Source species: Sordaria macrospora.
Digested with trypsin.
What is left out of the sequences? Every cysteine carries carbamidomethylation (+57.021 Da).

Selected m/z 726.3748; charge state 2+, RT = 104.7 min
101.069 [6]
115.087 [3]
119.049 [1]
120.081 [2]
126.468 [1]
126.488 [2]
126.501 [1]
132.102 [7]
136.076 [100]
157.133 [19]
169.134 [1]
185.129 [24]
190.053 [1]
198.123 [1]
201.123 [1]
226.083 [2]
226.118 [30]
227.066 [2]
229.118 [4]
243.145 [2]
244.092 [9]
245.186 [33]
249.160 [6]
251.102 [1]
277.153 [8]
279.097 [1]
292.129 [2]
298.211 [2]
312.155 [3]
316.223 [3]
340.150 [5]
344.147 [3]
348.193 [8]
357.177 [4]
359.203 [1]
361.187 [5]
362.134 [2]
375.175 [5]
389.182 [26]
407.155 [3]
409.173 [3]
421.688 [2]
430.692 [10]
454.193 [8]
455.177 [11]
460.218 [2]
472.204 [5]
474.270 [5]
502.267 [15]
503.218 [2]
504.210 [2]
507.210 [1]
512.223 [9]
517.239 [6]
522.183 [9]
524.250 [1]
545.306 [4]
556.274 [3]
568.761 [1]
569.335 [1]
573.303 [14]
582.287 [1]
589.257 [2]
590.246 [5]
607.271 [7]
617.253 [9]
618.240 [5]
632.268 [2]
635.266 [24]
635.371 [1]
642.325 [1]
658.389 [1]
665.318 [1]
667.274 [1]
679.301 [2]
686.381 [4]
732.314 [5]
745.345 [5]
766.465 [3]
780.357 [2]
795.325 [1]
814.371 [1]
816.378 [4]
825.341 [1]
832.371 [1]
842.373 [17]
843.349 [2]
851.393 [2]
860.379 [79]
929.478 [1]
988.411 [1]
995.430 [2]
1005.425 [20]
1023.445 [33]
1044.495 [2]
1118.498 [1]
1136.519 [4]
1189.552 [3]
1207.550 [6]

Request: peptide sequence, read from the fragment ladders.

The precursor, m/z 726.3748 with charge state 2+, has neutral mass 1450.735 Da.

y fragments, read from the C-terminus, starting with one water and one proton (19.018):
y1 132.102: +113.084 = L/I
y2 245.186: +113.084 = L/I
y3 316.223: +71.037 = A
MH+ exceeds the last y ion by 1135.52, corresponding to an unread stretch

The b ladder begins at 1.007 (a proton) and is read from the N-terminus:
b2 244.092: +243.085 = a gap that fits D + Q, or E + N, or G + W (order open)
b3 357.177: +113.085 = L/I
b4 472.204: +115.027 = D
b5 635.266: +163.062 = Y
b6 732.314: +97.048 = P
b7 860.379: +128.065 = Q
b8 1023.445: +163.066 = Y
b9 1136.519: +113.074 = L/I
Gap between the last b ion and the whole peptide (MH+, less water): 297.21 = an unread stretch

Reading, N- to C-terminus: [243.085]LDYPQYLALL (unresolved stretches are given as masses). L stands for leucine or isoleucine, which have the same mass.

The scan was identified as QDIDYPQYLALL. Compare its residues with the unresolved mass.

QD accounts for the 243.085 gap (calc. 243.086).
Peptide mass: 1450.734 Da (calculated).

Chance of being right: 0.99
Annotation: 101.069 -> a1; 132.102 -> y1; 136.076 -> imm(Y); 157.133 -> internal LA-CO; 185.129 -> internal LA; 198.123 -> internal PQ-CO; 201.123 -> internal DI-CO; 226.083 -> b2-H2O; 226.118 -> internal PQ; 227.066 -> b2-NH3; 229.118 -> internal DI; 244.092 -> b2; 245.186 -> y2; 249.160 -> internal YL-CO; 251.102 -> internal DY-CO; 277.153 -> internal YL; 279.097 -> internal DY; 292.129 -> internal QY; 298.211 -> y3-H2O; 316.223 -> y3; 340.150 -> b3-NH3; 344.147 -> internal DID; 348.193 -> internal YLA; 357.177 -> b3; 389.182 -> internal YPQ; 454.193 -> b4-H2O; 455.177 -> b4-NH3; 472.204 -> b4; 502.267 -> internal PQYL; 504.210 -> internal DYPQ; 507.210 -> internal DIDY; 573.303 -> internal PQYLA; 607.271 -> a5; 617.253 -> b5-H2O; 618.240 -> b5-NH3; 635.266 -> b5; 732.314 -> b6; 842.373 -> b7-H2O; 843.349 -> b7-NH3; 860.379 -> b7; 1005.425 -> b8-H2O; 1023.445 -> b8; 1136.519 -> b9; 1189.552 -> b10-H2O